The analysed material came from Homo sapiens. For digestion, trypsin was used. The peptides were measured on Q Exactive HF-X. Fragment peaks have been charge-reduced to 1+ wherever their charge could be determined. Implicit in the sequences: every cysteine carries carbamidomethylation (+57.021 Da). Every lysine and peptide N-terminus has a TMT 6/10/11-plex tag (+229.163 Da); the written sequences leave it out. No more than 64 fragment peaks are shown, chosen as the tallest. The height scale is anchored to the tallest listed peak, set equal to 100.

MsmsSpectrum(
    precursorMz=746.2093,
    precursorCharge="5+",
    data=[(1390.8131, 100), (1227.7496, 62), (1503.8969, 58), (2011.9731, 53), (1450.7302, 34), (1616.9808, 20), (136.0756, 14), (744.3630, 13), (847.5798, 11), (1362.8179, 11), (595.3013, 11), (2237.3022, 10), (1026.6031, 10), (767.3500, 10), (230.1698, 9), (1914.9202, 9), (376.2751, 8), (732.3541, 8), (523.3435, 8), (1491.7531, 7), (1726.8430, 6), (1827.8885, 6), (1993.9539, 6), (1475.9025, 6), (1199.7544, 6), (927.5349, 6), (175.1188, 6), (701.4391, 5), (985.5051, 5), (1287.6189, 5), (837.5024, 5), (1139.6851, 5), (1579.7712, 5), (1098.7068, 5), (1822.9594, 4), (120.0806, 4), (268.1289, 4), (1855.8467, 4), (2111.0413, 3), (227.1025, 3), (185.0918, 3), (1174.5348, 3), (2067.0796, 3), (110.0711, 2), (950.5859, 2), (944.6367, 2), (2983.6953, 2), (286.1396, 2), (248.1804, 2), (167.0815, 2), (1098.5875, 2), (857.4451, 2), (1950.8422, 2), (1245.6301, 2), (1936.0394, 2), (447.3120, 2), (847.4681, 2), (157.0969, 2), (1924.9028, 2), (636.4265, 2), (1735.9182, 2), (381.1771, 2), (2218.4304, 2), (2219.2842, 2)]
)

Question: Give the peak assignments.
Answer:
175.1188 → y1 +R
595.3013 → y4 +FCI
767.3500 → y6 +GD
1450.7302 → y10
1579.7712 → y11 +E
1726.8430 → y12 +F
1827.8885 → y13 +T
1914.9202 → y14 +S
2011.9731 → y15 +P
2111.0413 → y16 +V
847.5798 → b3 +FKL
944.6367 → b4 +P
1098.7068 → b6 +PG
1227.7496 → b7 +E
1390.8131 → b8 +Y
1503.8969 → b9 +I
1616.9808 → b10 +L
1993.9539 → y15-H2O
1199.7544 → a7
1362.8179 → a8
1475.9025 → a9
157.0969 → PS-CO internal
167.0815 → PS-H2O internal
185.0918 → PS internal
227.1025 → EP internal
268.1289 → PST-H2O internal
286.1396 → PST internal
381.1771 → PPGE internal
120.0806 → imm(F)
136.0756 → imm(Y)
230.1698 → tag ion

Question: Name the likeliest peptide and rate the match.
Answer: FKLPPGEYILVPSTFEPNKDGDFCIR
Probability correct: 0.99

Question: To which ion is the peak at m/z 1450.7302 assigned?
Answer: That peak, m/z 1450.7302, is y10: the last 10 residues (PNKDGDFCIR), charge 1+.

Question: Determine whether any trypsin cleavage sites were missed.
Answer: The number of missed sites is 2: after K2 and K19.

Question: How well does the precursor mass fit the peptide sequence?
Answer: Theoretical m/z 746.2093; mass error 0.0 ppm.

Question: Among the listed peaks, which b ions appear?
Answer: b3, b4, b6, b7, b8, b9 and b10.